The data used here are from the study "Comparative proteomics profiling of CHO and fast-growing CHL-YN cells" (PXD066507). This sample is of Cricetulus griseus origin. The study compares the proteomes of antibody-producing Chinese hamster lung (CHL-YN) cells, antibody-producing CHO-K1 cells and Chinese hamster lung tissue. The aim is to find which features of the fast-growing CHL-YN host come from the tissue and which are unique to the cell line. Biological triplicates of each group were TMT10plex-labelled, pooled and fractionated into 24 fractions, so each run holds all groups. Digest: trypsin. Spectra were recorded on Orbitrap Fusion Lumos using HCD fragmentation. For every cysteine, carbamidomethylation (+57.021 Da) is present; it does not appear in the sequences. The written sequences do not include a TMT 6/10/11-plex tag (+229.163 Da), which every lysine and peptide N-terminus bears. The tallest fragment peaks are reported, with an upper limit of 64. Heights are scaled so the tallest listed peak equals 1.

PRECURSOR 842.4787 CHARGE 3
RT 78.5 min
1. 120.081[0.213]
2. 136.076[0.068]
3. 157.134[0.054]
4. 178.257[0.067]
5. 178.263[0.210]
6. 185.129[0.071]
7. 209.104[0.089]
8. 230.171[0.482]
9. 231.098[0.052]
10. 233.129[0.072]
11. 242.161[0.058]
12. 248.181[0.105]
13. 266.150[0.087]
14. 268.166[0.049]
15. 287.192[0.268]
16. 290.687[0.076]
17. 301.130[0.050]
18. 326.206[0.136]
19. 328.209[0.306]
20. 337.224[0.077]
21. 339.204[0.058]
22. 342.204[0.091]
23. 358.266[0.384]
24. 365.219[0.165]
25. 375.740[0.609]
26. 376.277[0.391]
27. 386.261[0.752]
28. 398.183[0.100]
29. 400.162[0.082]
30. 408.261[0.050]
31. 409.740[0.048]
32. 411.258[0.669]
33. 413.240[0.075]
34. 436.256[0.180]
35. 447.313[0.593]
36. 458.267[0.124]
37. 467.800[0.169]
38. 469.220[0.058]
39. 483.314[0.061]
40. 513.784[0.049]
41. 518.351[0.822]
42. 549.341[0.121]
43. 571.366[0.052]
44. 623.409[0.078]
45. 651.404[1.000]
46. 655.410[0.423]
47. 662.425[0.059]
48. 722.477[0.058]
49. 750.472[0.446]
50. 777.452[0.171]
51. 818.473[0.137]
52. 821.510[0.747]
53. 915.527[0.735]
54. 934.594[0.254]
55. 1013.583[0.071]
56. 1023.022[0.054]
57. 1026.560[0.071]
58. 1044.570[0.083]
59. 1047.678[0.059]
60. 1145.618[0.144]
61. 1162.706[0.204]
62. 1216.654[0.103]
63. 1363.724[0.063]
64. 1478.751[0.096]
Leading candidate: GVPPAVALLDFATEPYHAAK
How sure: very strong
Modified residues: only the fixed ones
Chemical formula: C113[13C]8H187N25[15N]2O31
Monoisotopic mass: 2524.4095 Da
Precursor error: +1.9 ppm
Order not fixed by the main ion series: P4-A5
Fragment annotation: 120.081 imm F | 136.076 imm Y | 157.134 int AL-CO | 185.129 int AL | 209.104 int HA | 230.171 intact tag | 231.098 int TE | 266.150 int PPA | 268.166 int PAV | 287.192 b1 | 301.130 int YH | 328.209 y4(2+) | 339.204 int PAVA | 342.204 int LLD | 358.266 a2 | 365.219 int VPPA | 376.277 y1 | 386.261 b2 | 398.183 int PYH | 409.740 y5(2+) | 413.240 int ALLD | 436.256 int PPAVA | 447.313 y2 | 458.267 y6(2+) | 469.220 int PYHA | 483.314 b3 | 513.784 y7-H2O(2+) | 518.351 y3 | 549.341 int PPAVAL | 623.409 a5 | 651.404 b5 | 655.410 y4 | 722.477 a6 | 750.472 b6 | 818.473 y5 | 821.510 b7 | 915.527 y6 | 934.594 b8 | 1026.560 y7-H2O | 1044.570 y7 | 1047.678 b9 | 1145.618 y8 | 1162.706 b10 | 1216.654 y9 | 1363.724 y10 | 1478.751 y11